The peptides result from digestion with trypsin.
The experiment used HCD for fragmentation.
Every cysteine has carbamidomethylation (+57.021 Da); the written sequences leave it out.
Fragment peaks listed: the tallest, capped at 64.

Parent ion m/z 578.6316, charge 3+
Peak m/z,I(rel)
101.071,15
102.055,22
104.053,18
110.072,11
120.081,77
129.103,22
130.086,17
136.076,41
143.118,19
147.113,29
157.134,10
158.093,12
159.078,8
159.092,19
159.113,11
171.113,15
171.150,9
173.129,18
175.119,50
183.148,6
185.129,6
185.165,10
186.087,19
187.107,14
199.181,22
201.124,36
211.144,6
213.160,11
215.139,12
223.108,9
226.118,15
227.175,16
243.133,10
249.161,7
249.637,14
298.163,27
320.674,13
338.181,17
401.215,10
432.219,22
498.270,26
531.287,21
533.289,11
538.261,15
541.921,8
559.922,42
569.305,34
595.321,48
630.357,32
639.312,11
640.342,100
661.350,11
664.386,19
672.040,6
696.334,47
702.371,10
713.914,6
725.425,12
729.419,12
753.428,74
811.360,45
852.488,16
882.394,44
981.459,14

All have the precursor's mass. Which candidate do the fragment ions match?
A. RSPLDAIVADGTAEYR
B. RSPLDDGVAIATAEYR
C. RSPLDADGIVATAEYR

Answer: A
Looking at matched b and y ions, we get 13 for A, 5 for B and 7 for C.

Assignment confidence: 0.99
Marked peaks: 102.055 is immonium E; 136.076 is immonium Y; 158.093 is y1-NH3; 175.119 is y1; 320.674 is b6++; 338.181 is y2; 538.261 is y4; 569.305 is b5; 639.312 is y5; 640.342 is b6; 696.334 is y6; 725.425 is a7; 753.428 is b7; 811.360 is y7; 852.488 is b8; 882.394 is y8; 981.459 is y9